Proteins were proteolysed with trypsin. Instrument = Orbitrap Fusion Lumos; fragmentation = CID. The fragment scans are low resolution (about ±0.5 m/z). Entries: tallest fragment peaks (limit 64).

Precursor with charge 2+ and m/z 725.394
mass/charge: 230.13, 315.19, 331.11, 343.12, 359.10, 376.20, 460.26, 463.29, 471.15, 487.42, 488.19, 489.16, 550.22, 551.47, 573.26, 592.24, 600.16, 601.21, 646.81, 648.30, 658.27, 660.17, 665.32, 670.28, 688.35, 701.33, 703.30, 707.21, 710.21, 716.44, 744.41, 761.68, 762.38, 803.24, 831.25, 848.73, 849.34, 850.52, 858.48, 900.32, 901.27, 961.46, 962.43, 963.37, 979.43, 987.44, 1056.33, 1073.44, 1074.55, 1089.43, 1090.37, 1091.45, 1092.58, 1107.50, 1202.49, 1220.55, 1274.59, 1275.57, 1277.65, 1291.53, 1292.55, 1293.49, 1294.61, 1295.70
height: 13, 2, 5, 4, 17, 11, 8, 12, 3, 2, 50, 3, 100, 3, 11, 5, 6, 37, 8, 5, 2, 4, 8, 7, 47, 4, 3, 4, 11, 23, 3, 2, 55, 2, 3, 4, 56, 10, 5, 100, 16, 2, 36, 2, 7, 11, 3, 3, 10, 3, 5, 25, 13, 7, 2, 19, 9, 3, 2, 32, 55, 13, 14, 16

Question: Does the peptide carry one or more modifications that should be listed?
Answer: Yes, this peptide carries a TMT 6/10/11-plex tag on the N-terminus and a TMT 6/10/11-plex tag on K9.

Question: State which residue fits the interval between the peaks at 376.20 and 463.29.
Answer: A gap of 87.09 fits serine (S), residue mass 87.03.

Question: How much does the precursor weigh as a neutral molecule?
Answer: 1448.773 Da, from (m/z − 1.00728) × 2.

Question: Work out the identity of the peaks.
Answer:
376.20 → y1
463.29 → y2
550.22 → y3
665.32 → y4
762.38 → y5
849.34 → y6
962.43 → y7
1091.45 → y8
359.10 → b1
488.19 → b2
601.21 → b3
688.35 → b4
900.32 → b6
987.44 → b7
1074.55 → b8
648.30 → y4-17
744.41 → y5-18
831.25 → y6-18
1073.44 → y8-18
471.15 → b2-17
670.28 → b4-18
1056.33 → b8-18
331.11 → a1
460.26 → a2
573.26 → a3
716.44 → precursor-18^2
489.16 → b2 isotope
850.52 → y6 isotope
901.27 → b6 isotope
963.37 → y7 isotope
1092.58 → y8 isotope

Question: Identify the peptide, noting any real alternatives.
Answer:
* [+229.1629]-EEISPDSSK[+229.1629] [99%]

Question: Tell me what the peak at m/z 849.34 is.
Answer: The m/z 849.34 peak is y6, meaning the last 6 residues (SPDSSK), charge 1+.

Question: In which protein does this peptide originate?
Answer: Serotransferrin (TF, P09571), residues 332 to 340 (shared; other genes: 30).

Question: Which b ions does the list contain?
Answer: b1, b2, b3, b4, b6, b7 and b8.

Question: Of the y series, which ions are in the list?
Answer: y1, y2, y3, y4, y5, y6, y7 and y8.